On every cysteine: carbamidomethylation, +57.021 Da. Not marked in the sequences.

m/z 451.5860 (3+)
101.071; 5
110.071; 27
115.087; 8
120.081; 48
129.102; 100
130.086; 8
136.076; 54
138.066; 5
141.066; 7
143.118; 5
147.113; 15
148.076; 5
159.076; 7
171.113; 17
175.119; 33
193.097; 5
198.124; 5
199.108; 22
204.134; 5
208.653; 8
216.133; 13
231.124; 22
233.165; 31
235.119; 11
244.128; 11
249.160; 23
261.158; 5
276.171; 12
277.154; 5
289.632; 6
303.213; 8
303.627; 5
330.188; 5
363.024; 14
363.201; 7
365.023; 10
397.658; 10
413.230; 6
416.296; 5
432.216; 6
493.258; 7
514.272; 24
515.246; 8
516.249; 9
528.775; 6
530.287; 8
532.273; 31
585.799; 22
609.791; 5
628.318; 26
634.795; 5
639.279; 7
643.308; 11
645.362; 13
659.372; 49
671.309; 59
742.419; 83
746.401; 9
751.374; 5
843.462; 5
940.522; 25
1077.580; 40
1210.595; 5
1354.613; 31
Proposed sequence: FKHPTPNDIKR, secure, 99%
Mods: none
Theoretical neutral mass: 1351.7361 Da
Intensity explained: 30%
Cleavages seen: 8 of 10
Measured neutral mass: 1351.736 Da
Peak labels: y6 at 742.419; Imm-F at 120.081; y9 at 1077.580; y1 at 175.119; Imm-H at 110.071; y8 at 940.522; y5 at 645.362; b2 at 276.171; y9-H2O²⁺ at 530.287; y2 at 303.213; y3²⁺ at 208.653; b4-NH3 at 493.258; y6-NH3²⁺ at 363.201; b3 at 413.230; y7 at 843.462; y3 at 416.296

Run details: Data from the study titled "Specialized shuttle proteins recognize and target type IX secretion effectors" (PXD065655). The sample originates from Flavobacterium johnsoniae. Experimental condition: strain: CJ1827 (streptomycin-resistant derivative of ATCC 17061); material: cell lysate; medium: Casitone Yeast Extract (CYE); extract: anti-GFP co-immunoprecipitation after DSSO cross-linking. Proteolysis: trypsin. Instrument of acquisition: Q Exactive Plus. Note that fragments of known charge are reported as if singly charged.